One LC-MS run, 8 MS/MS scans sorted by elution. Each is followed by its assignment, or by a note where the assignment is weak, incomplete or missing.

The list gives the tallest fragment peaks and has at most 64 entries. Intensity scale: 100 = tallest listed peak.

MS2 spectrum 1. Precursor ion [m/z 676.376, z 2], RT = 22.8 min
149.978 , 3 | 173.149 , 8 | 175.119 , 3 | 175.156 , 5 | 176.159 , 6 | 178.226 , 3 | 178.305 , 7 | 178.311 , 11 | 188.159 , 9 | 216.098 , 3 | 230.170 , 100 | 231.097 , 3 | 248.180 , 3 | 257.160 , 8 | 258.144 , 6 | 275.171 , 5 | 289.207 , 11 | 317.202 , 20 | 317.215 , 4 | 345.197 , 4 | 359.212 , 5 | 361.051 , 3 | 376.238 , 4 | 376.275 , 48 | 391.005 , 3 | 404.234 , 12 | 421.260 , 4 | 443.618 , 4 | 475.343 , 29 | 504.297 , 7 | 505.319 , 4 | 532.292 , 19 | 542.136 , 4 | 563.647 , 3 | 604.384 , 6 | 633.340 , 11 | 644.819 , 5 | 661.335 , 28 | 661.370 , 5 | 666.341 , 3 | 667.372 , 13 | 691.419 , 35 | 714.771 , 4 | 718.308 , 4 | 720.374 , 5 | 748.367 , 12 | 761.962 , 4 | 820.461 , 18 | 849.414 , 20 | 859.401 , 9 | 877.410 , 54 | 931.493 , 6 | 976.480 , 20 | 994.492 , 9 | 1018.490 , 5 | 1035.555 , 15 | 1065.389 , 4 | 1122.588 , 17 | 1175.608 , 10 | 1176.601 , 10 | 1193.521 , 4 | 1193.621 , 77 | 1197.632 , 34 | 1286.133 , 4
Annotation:
y1 +K(+229.16)	376.275
y2 +V	475.343
y3 +E	604.384
y4 +S	691.419
y5 +E	820.461
y7 +SQ	1035.555
b1 +(+229.16)-S	317.202
b2 +S	404.234
b3 +Q	532.292
b4 +E	661.335
b5 +S	748.367
b6 +E	877.410
b7 +V	976.480
y6-NH3	931.493
b6-H2O	859.401
a1	289.207
a2	376.238
a3	504.297
a4	633.340
a5	720.374
a6	849.414
precursor-H2O(2+)	667.372
int(SQ)	216.098
cleaved tag	230.170
Likeliest peptide: (+229.16)-SSQESEVK(+229.16)
Assignment confidence: very high
Backbone bonds with an ion: 7 of 7
From protein: Dehydrogenase/reductase SDR family member 1 (Dhrs1, Q99L04)
Peptide ends: one end was not made by the enzyme

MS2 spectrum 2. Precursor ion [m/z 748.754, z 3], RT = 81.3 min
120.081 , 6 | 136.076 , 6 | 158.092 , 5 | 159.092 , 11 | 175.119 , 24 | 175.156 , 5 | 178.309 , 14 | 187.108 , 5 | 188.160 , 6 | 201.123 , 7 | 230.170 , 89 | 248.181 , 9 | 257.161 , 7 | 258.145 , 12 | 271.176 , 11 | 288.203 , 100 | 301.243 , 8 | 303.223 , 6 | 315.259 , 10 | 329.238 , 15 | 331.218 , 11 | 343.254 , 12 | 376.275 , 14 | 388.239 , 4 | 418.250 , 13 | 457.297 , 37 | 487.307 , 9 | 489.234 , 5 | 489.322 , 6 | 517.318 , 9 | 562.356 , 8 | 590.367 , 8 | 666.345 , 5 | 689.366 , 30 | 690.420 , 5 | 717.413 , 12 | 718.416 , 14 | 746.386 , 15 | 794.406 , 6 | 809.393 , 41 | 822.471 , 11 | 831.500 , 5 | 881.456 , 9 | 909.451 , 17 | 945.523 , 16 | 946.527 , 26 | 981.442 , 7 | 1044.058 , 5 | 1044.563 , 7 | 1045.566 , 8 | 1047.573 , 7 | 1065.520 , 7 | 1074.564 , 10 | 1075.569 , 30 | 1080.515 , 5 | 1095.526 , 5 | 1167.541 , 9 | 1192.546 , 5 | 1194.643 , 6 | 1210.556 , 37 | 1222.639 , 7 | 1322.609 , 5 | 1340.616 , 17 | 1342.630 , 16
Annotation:
y1 +K(+229.16)	376.275
y2 +W	562.356
y4 +PY	822.471
y5(2+) +K(+229.16)	590.367
b1 +(+229.16)-I	343.254
b3 +YC(+57.02)	666.345
b4 +Q	794.406
b7 +VGD	1065.520
y8-NH3(2+)	717.413
a1	315.259
imm Y	136.076
imm W	159.092
cleaved tag	230.170
Likeliest peptide: (+229.16)-IYC(+57.02)QVGDK(+229.16)PYWK(+229.16)
Assignment confidence: high
Backbone bonds with an ion: 7 of 11
From protein: Thioredoxin domain-containing protein 17 (Txndc17, Q9CQM5)
Peptide ends: one end was not made by the enzyme

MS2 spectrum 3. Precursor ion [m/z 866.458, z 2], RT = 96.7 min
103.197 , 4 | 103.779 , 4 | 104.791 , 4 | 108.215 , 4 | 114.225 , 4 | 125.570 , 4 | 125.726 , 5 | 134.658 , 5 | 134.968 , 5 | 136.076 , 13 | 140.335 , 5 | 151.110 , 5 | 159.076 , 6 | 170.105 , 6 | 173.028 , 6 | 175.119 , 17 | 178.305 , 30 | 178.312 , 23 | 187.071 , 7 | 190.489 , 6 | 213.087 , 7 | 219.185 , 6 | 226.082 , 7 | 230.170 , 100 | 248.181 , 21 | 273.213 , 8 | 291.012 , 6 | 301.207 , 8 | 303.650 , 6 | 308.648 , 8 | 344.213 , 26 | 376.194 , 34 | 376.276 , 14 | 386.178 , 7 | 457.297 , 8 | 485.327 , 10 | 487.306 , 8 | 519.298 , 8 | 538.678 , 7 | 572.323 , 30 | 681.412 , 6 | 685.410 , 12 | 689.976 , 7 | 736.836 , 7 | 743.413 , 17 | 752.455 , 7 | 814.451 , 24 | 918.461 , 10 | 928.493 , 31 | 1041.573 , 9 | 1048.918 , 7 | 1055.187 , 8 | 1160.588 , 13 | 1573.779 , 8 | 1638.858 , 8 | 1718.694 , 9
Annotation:
y1 +R	175.119
y3 +SN	376.194
y8	918.461
y10 +LE	1160.588
b1 +(+229.16)-N	344.213
b2 +L	457.297
b3 +D	572.323
b4 +L	685.410
b5 +E	814.451
b6 +N	928.493
b7 +L	1041.573
cleaved tag	230.170
Likeliest peptide: (+229.16)-NLDLENLVTDSNR
Assignment confidence: very high
Backbone bonds with an ion: 9 of 12
From protein: Coatomer subunit gamma-1 (Copg1, Q9QZE5)
Peptide ends: one end was not made by the enzyme

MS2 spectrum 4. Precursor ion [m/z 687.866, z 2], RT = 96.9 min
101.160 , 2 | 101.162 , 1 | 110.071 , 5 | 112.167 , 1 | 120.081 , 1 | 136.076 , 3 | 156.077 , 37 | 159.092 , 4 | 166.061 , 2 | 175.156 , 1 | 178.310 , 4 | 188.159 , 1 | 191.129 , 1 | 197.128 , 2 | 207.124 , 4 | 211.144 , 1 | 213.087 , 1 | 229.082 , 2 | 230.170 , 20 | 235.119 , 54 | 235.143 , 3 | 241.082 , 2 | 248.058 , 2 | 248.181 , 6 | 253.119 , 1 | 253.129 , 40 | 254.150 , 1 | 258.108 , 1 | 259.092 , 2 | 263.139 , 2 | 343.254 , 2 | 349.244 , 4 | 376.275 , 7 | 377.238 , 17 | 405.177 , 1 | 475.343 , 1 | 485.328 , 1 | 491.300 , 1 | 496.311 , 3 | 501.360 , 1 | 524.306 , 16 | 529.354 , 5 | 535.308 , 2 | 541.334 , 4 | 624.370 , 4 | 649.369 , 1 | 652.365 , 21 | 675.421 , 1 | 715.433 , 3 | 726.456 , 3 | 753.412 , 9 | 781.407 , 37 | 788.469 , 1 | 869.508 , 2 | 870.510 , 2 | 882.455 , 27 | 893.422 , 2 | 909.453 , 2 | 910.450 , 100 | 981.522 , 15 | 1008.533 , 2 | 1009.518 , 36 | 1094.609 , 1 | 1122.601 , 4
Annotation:
y1 +H	156.077
y2 +P	253.129
b1 +(+229.16)-F	377.238
b2 +F	524.306
b3 +Q	652.365
b4 +E	781.407
b5 +E	910.450
b6 +V	1009.518
b7 +I	1122.601
y2-H2O	235.119
b5-NH3	893.422
a1	349.244
a2	496.311
a3	624.370
a4	753.412
a5	882.455
a6	981.522
a7	1094.609
int(IP)	211.144
int(EE-H2O)	241.082
int(QE)	258.108
int(EE)	259.092
int(FQE)	405.177
imm H	110.071
imm F	120.081
cleaved tag	230.170
Likeliest peptide: (+229.16)-FFQEEVIPH
Assignment confidence: very high
Backbone bonds with an ion: 8 of 8
From protein: Long-chain specific acyl-CoA dehydrogenase, mitochondrial (Acadl, P51174)
Peptide ends: one end was not made by the enzyme

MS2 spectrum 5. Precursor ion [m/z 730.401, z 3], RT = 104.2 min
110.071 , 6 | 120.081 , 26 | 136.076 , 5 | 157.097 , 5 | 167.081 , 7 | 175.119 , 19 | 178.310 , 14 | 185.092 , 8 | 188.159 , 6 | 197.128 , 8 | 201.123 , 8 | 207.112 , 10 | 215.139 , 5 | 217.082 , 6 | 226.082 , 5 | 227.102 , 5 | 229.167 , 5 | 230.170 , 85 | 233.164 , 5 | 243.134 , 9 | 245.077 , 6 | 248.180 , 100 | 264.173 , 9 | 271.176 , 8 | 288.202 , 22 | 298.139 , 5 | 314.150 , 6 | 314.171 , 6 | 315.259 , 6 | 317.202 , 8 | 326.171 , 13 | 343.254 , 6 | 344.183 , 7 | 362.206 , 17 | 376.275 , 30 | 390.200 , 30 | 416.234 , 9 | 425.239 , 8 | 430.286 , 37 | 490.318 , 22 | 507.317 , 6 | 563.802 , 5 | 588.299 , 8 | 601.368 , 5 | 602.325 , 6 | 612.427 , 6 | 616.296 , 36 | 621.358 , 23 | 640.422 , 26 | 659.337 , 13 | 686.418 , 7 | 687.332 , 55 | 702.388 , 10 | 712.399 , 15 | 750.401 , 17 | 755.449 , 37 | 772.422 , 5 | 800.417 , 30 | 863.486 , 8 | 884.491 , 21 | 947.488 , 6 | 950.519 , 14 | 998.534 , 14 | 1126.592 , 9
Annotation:
y1 +K(+229.16)	376.275
y2 +N	490.318
y3 +M	621.358
y4 +E	750.401
y5 +L	863.486
y6 +S	950.519
b1 +(+229.16)-S	317.202
b2 +L	430.286
b4 +PI	640.422
b5 +D	755.449
b6 +E	884.491
b7 +N	998.534
b8 +Q	1126.592
a4	612.427
int(PID)	326.171
cleaved tag	230.170
Likeliest peptide: (+229.16)-SLPIDENQLSLEMNK(+229.16)
Assignment confidence: very high
Backbone bonds with an ion: 13 of 14
From protein: Neprilysin (Mme, Q61391)
Peptide ends: one end was not made by the enzyme

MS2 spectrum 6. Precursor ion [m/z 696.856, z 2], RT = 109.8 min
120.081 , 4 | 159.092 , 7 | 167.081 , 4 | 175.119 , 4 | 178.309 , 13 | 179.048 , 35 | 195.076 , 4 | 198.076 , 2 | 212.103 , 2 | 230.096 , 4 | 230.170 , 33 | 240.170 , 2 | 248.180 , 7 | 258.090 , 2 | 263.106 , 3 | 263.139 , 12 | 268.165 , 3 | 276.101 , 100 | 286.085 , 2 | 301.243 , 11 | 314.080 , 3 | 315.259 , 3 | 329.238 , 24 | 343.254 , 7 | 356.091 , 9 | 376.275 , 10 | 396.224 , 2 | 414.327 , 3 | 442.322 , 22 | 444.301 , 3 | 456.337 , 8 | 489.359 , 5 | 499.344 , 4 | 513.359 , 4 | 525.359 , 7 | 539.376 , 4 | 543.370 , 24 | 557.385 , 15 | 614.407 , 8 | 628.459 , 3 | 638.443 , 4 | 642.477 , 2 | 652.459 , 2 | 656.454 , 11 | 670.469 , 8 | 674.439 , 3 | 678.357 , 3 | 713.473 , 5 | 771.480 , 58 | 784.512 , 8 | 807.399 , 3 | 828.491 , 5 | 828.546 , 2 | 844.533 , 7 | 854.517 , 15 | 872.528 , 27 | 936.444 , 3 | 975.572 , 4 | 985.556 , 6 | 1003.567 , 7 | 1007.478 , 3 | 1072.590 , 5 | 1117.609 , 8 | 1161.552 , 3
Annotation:
y1 +C(+57.02)	179.048
y2 +P	276.101
b1 +(+229.16)-V	329.238
b2 +L	442.322
b3 +T	543.370
b4 +L	656.454
b5 +D	771.480
b6 +T	872.528
b7 +M	1003.567
b8 +N	1117.609
y2-H2O	258.090
b3-H2O	525.359
b4-H2O	638.443
b6-H2O	854.517
b7-H2O	985.556
a1	301.243
a2	414.327
a4	628.459
a6	844.533
a7	975.572
int(NP)	212.103
cleaved tag	230.170
Likeliest peptide: (+229.16)-VLTLDTMNPC(+57.02)
Assignment confidence: very high
Backbone bonds with an ion: 9 of 9
From protein: Alanine aminotransferase 1 (Gpt, Q8QZR5)
Peptide ends: one end was not made by the enzyme

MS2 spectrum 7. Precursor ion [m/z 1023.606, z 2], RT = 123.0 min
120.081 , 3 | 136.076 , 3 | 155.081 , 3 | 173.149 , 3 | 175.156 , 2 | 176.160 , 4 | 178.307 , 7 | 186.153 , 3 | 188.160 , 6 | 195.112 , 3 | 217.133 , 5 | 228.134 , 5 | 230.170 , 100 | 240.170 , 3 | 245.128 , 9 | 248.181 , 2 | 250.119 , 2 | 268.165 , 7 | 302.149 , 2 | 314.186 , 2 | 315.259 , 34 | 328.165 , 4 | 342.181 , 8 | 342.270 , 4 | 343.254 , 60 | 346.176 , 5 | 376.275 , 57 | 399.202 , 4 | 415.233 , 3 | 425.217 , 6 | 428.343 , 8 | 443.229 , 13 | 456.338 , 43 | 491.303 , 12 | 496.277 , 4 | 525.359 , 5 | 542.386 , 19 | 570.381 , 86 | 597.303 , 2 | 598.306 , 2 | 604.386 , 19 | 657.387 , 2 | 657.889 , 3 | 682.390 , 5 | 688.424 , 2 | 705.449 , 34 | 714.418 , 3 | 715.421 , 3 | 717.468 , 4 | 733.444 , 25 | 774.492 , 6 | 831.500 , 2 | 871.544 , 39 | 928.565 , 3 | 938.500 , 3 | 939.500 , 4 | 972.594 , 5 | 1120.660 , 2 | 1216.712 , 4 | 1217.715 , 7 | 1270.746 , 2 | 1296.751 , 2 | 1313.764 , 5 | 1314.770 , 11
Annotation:
y1 +K(+229.16)	376.275
y2 +D	491.303
y3 +L	604.386
y4 +I	717.468
y5 +G	774.492
y6 +P	871.544
y7 +T	972.594
y9 +PF	1216.712
y10 +P	1313.764
y10(2+)	657.387
b1 +(+229.16)-L	343.254
b2 +L	456.338
b3 +N	570.381
b4 +Y	733.444
a1	315.259
a2	428.343
a3	542.386
a4	705.449
int(PG)	155.081
int(PP)	195.112
int(PF-CO)	217.133
int(LN)	228.134
int(PF)	245.128
int(PGI)	268.165
int(PFT-H2O)	328.165
int(PPF)	342.181
int(PFT)	346.176
int(PPFT)	443.229
int(PGILD)	496.277
int(PPFTPG)	597.303
imm F	120.081
imm Y	136.076
cleaved tag	230.170
y10(2+) isotope	657.889
Likeliest peptide: (+229.16)-LLNYPPFTPGILDK(+229.16)
Assignment confidence: very high
Backbone bonds with an ion: 12 of 13
From protein: Sucrase-isomaltase, intestinal (Sis, F8VQM5)
Peptide ends: one end was not made by the enzyme

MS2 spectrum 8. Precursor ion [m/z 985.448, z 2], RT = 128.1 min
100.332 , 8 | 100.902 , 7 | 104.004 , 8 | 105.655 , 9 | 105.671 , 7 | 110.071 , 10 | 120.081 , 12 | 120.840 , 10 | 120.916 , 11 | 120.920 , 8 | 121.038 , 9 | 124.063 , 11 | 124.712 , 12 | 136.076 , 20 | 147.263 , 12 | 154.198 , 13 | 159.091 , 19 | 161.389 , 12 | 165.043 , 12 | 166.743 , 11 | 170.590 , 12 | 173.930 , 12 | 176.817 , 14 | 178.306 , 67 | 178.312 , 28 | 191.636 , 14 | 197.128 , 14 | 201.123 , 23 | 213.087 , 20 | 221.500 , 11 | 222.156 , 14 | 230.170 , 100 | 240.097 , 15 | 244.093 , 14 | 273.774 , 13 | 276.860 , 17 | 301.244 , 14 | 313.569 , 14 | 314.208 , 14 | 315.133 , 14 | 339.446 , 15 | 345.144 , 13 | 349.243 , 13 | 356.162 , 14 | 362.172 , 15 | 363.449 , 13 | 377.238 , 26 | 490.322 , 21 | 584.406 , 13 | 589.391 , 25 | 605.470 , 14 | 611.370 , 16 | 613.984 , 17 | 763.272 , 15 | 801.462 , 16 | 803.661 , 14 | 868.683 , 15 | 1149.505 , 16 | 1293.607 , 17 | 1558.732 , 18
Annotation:
b1 +(+229.16)-F	377.238
b2 +L	490.322
b3 +V	589.391
b5 +PD	801.462
b9	1293.607
a1	349.243
imm F	120.081
cleaved tag	230.170
Likeliest peptide: (+229.16)-FLVPDMMDDIC(+57.02)QEQ
Assignment confidence: low

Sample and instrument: Source species: Mus musculus. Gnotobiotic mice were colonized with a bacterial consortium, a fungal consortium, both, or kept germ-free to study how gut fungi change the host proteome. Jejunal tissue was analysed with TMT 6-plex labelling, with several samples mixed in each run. Enzyme: trypsin. Mass spectrometer Orbitrap Fusion Lumos, fragmentation HCD.